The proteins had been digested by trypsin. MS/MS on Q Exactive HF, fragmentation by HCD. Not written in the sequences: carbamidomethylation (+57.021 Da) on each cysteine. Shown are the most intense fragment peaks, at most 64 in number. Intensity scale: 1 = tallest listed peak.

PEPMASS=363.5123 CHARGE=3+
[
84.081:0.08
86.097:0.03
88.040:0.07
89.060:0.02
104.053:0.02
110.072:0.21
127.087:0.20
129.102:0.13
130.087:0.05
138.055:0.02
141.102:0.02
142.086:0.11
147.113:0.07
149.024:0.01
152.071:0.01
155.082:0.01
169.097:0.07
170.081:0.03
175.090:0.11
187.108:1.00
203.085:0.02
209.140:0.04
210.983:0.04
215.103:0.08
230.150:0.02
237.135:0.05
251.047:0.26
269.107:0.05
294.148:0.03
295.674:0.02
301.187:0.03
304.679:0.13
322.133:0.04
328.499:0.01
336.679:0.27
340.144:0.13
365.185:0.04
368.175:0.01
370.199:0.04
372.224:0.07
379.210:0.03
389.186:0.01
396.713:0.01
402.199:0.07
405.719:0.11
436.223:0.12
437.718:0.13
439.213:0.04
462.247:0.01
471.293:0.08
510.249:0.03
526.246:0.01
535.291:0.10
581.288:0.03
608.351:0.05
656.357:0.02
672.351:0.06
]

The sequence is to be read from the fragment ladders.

Since the precursor at m/z 363.5123 has charge 3+, its neutral mass is 1087.515 Da.

y series from the C-terminal end, starting value H2O + H+ (19.018):
y1 147.113: +128.095 = K
y2 294.148: +147.035 = M(+15.99)
y3 365.185: +71.037 = A
y4 436.223: +71.038 = A
y5 535.291: +99.068 = V
y6 672.351: +137.060 = H
From the final y ion to the whole peptide (MH+): 416.17 = an unresolved gap

Combined: <416.17>HVAAM(ox)K. These steps give only the mass of each gap.

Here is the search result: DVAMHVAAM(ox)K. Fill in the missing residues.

416.17 Da is DVAM, whose residues add up to 416.173.
The whole peptide comes to 1087.515 Da, against 1087.515 measured.

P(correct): 99%
Matched peaks: [(84.081, "immonium K-NH3"), (88.040, "a1"), (104.053, "immonium M"), (110.072, "immonium H"), (129.102, "y1-H2O"), (130.087, "y1-NH3"), (147.113, "y1"), (175.090, "internal-AM-CO"), (187.108, "a2"), (203.085, "internal-AM"), (209.140, "internal-HV-CO"), (215.103, "b2"), (230.150, "y2-CH4SO"), (237.135, "internal-HV"), (269.107, "internal-MH"), (294.148, "y2"), (301.187, "y3-CH4SO"), (304.679, "y6-CH4SO²⁺"), (336.679, "y6²⁺"), (340.144, "internal-AMH"), (365.185, "y3"), (368.175, "internal-MHV"), (370.199, "y7-CH4SO²⁺"), (372.224, "y4-CH4SO"), (379.210, "internal-HVAA"), (389.186, "b8-H2O²⁺"), (402.199, "y7²⁺"), (405.719, "y8-CH4SO²⁺"), (436.223, "y4"), (437.718, "y8²⁺"), (439.213, "internal-VAMH"), (471.293, "y5-CH4SO"), (535.291, "y5"), (608.351, "y6-CH4SO"), (672.351, "y6")]